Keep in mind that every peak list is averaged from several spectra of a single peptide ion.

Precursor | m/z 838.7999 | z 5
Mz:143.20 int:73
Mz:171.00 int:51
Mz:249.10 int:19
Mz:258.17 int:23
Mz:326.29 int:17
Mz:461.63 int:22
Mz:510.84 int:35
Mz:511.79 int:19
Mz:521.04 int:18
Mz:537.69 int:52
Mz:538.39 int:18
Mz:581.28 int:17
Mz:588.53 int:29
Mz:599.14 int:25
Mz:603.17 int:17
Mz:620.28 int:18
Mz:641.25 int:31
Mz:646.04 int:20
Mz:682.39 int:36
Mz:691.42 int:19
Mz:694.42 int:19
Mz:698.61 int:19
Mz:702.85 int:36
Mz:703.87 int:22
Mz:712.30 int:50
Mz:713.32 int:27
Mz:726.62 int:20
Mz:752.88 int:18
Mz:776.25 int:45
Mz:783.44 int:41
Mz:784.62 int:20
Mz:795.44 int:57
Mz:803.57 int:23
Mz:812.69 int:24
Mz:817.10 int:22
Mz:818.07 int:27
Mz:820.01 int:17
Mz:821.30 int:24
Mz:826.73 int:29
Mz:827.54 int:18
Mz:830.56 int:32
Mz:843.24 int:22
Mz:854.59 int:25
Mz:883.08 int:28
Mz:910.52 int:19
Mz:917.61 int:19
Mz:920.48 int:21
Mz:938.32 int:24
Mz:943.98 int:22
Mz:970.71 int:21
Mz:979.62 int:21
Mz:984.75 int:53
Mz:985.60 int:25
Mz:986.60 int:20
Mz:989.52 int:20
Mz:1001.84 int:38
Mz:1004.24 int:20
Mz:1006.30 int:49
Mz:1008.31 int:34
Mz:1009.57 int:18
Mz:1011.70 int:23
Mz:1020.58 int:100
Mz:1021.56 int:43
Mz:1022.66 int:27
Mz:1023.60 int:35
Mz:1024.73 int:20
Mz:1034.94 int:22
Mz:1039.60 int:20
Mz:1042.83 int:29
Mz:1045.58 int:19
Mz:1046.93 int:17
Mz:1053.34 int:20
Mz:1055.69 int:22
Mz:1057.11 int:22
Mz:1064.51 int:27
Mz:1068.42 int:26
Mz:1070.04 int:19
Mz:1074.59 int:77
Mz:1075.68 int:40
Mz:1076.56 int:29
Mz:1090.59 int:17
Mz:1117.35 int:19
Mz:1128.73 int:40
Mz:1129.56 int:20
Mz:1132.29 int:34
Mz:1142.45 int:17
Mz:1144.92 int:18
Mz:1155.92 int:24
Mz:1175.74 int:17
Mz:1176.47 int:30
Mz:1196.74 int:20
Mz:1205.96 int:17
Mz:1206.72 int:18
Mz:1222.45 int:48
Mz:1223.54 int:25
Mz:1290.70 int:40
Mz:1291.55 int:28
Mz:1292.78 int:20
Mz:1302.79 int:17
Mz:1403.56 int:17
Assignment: VASGEAGGITQHIGAYHVETENGM(ox)ITFLDTPGHAAFTSMR (98%)
Chemical formula: C181H277N51O60S2 | Bond coverage: 12 of 39 | Protein: Translation initiation factor IF-2 (infB, P0A705) | Protein positions: 416-455 | Order not shown by the fragments: V1-A2, G4-T10, Q11-M24, I25-F27, P31-G32, F36-R40
Fragment matches:
mz,ion
143.20,a(2)
171.00,b(2)
258.17,b(3)
537.69,y(10)^2
588.53,y(11)^2
641.25,y(5)
646.04,y(12)^2
694.42,y(6)-H2O
712.30,y(6)
713.32,y(6)+i
783.44,y(7)
784.62,y(7)+i
843.24,b(10)
883.08,y(16)^2
920.48,y(8)
1074.59,y(10)
1075.68,y(10)+i
1090.59,b(12)-H2O
1175.74,y(11)
1290.70,y(12)
1291.55,y(12)+i
1403.56,y(13)

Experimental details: The biological source of the sample is Escherichia coli. Method used for fragmentation: HCD. MS2 resolution: low (0.5 m/z tolerance).